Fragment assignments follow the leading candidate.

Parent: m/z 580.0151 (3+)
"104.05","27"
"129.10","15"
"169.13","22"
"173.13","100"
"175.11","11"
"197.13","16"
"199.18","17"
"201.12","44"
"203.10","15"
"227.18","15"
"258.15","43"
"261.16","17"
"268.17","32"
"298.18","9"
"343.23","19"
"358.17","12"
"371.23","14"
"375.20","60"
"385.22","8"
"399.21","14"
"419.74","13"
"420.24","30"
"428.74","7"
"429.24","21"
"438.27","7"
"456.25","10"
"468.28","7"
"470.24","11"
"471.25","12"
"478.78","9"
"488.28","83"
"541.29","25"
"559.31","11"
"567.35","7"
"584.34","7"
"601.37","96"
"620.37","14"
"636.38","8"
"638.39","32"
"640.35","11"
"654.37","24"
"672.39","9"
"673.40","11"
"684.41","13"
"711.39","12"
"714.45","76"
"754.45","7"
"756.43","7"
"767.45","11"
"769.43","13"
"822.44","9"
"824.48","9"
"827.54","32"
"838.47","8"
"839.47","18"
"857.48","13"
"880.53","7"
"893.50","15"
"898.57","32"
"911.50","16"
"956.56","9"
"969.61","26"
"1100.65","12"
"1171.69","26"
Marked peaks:
  261.16 y2
  375.20 y3
  488.28 y4
  601.37 y5
  714.45 y6
  827.54 y7
  898.57 y8
  969.61 y9
  1100.65 y10
  1171.69 y11
  684.41 y13^2
  201.12 b2
  258.15 b3
  371.23 b4
  468.28 b5
  567.35 b6
  638.39 b7
  769.43 b8
  911.50 b10
  129.10 y1-18
  358.17 y3-17
  471.25 y4-17
  584.34 y5-17
  620.37 b7-18
  893.50 b10-18
  173.13 a2
  343.23 a4
  169.13 PV-28 internal
  197.13 PV internal
  199.18 LL-28 internal
  227.18 LL internal
  268.17 GLP internal
  399.21 PVAM internal
  470.24 PVAMA internal
  104.05 immonium M
Peptide: TVGLPVAMAALLILNNK
Confidence in the match: 0.99
Formula: C79H140N20O21S
Calculated monoisotopic mass: 1737.0223 Da
Protein: Saccharopine dehydrogenase (NADP(+), L-lysine-forming) (Celly_0913, F0RDJ7)
Location: 395-411
Order not fixed by the main ion series: T1-V2, N16-K17

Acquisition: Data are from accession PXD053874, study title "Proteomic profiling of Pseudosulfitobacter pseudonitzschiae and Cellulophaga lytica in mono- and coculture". The study's record names Cellulophaga lytica and Pseudosulfitobacter pseudonitzschiae. Sample conditions: material: cells from agar colonies; medium: RMAR agar (1.2% agar). The proteins underwent trypsin digestion. Instrument: Orbitrap Exploris 480, HCD.